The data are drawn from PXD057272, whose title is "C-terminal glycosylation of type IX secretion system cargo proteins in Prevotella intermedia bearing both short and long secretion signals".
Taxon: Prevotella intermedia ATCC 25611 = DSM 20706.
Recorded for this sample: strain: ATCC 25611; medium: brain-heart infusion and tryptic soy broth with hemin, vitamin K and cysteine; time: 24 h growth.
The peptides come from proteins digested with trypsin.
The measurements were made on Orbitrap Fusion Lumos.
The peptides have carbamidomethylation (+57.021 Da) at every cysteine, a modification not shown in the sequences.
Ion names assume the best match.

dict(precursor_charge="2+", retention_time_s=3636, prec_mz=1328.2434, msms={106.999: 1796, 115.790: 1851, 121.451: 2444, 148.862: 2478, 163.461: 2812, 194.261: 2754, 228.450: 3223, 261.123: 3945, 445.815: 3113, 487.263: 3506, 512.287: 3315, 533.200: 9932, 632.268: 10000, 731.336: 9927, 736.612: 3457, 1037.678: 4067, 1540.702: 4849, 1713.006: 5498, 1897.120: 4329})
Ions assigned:
  1037.678 y9
  1713.006 y15
  533.200 b4
  632.268 b5
  731.336 b6
  261.123 int. YP
Possible peptides:
1. [Acetyl]-NFNDVVIVPSKAEYPVLLQLLNK - outside chance, 35%